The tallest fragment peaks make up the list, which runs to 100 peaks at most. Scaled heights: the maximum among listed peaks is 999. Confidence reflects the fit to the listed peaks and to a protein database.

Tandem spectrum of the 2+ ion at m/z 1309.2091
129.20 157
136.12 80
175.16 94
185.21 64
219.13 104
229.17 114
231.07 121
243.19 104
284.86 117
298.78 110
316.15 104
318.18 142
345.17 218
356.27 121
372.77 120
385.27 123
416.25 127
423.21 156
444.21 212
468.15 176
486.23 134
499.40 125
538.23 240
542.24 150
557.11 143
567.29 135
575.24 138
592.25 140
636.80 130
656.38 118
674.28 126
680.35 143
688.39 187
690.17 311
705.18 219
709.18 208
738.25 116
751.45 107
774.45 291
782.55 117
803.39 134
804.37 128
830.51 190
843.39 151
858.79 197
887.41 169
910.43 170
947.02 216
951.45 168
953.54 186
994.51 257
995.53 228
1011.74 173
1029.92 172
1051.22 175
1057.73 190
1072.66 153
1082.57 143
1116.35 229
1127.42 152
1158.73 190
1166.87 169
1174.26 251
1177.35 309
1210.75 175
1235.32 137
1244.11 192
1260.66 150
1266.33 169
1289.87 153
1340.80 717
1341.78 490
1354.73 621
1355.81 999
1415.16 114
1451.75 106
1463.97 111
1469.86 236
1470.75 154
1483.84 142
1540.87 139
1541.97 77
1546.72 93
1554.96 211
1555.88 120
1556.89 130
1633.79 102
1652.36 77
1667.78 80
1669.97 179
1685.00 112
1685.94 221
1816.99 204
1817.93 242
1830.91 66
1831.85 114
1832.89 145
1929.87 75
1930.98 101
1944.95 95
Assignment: MVAC[+57.0215]IVLFEAEPSVALISSLAGALR (99%)
Modified residues: carbamidomethylation on C4
Chemical formula: C117H197N29O34S2
Intensity explained: 18%
Backbone bonds with an ion: 14 of 24
Peak labels:
175.16 y1
416.25 y4
774.45 y8
887.41 y9
1354.73 y14
1483.84 y15
1554.96 y16
1830.91 y18
1158.73 y22^2
231.07 b2
575.24 b5
674.28 b6
1546.72 b14
1930.98 b18
444.21 b4-H2O
557.11 b5-H2O
656.38 b6-H2O
1555.88 y16 iso1

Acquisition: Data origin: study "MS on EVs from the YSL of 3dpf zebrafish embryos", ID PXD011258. Biological source: Danio rerio. The sample: material: extracellular vesicles. The protein sample was treated with trypsin for digestion. MS instrument: LTQ Orbitrap | fragmentation: HCD. Fragment m/z values are accurate only to about 0.5.